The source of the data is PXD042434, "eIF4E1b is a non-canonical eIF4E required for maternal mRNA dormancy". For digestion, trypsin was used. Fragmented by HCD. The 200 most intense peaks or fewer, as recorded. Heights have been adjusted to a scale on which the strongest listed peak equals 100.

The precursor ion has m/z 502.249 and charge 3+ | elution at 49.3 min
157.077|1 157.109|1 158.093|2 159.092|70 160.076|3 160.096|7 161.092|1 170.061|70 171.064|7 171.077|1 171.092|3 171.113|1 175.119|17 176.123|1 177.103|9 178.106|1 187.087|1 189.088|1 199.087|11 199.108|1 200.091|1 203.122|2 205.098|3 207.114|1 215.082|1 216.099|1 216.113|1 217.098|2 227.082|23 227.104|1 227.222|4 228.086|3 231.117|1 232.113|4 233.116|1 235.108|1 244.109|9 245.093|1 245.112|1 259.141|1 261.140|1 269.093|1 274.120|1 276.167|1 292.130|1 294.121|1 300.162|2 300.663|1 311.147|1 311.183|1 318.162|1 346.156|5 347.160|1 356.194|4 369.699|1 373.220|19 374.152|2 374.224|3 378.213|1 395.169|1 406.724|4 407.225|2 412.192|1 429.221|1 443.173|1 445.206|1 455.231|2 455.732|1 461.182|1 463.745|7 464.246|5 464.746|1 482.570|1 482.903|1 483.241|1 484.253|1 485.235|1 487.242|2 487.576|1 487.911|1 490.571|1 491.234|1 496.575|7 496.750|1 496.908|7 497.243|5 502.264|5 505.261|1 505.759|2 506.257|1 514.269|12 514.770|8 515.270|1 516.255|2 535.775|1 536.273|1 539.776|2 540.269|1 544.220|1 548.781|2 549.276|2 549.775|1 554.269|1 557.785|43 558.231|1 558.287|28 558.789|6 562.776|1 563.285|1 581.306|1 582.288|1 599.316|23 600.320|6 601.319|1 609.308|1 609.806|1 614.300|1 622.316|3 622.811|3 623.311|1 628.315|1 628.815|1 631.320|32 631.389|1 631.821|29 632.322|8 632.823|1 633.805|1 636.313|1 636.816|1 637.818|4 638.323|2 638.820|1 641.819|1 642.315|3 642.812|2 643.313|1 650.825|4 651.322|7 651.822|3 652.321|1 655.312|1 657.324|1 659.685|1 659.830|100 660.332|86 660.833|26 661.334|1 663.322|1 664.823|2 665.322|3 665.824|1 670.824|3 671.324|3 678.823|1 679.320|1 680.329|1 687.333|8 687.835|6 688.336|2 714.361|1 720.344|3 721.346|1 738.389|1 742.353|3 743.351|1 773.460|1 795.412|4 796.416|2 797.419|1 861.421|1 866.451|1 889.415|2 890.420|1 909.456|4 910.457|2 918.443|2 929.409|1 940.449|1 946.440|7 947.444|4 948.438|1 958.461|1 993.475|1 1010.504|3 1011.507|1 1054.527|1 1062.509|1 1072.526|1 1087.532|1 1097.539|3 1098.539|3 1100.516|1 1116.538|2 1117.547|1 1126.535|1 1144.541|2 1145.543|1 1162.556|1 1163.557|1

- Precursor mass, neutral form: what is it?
  1503.725 Da, which is the difference m/z − 1.00728 multiplied by 3.

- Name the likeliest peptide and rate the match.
  WGFSTNGRPEPTR
Certainty: high

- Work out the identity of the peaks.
  y1 175.12
y2 276.17
y3 373.22
y5 599.32
y5(2+) 300.16
y6(2+) 378.21
y7(2+) 406.72
y8(2+) 463.75
y9(2+) 514.27
y10(2+) 557.79
y11(2+) 631.32
y12(2+) 659.83
b2 244.11
y1-18 157.11
y1-17 158.09
y2-17 259.14
y3-17 356.19
y4-18 484.25
y4-17 485.24
y5-18 581.31
y5-17 582.29
y6-17 738.39
y6-17(2+) 369.70
y7-17 795.41
y8-17 909.46
y8-17(2+) 455.23
y9-17 1010.50
y9-18(2+) 505.26
y9-17(2+) 505.76
y10-17 1097.54
y10-18(2+) 548.78
y10-17(2+) 549.28
y11-18(2+) 622.32
y11-17(2+) 622.81
y12-18(2+) 650.83
y12-17(2+) 651.32
b8-17(2+) 445.21
a2 216.11
precursor-17(3+) 496.58
int ST-28 161.09
int ST-18 171.08
int PT-28 171.11
int GF-28 177.10
int ST 189.09
int PT 199.11
int GF 205.10
int FS-28 207.11
int TN 216.10
int FS-18 217.10
int PE 227.10
int FS 235.11
int GFS-18 274.12
int GFS 292.13
int GRP 311.18
int TNGR 429.22
imm. W 159.09
imm. W+i 160.10
y1+i 176.12
int GF-28+i 178.11
b2+i 245.11
y5(2+)+i 300.66
y3+i 374.22
y7(2+)+i 407.23
y8-17(2+)+i 455.73
y8(2+)+i 464.25
y8(2+)+2i 464.75
precursor-17(3+)+i 496.91
precursor-17(3+)+2i 497.24
y9-17(2+)+i 506.26
y9(2+)+i 514.77
y9(2+)+2i 515.27
y10-17(2+)+i 549.78
y10(2+)+i 558.29
y10(2+)+2i 558.79
y5+i 600.32
y5+2i 601.32
y11-17(2+)+i 623.31
y11(2+)+i 631.82
y11(2+)+2i 632.32
y11(2+)+3i 632.82
y12-17(2+)+i 651.82
y12-17(2+)+2i 652.32
y12(2+)+i 660.33
y12(2+)+2i 660.83
y12(2+)+3i 661.33
y7-17+i 796.42
y7-17+2i 797.42
y8-17+i 910.46
y9-17+i 1011.51
y10-17+i 1098.54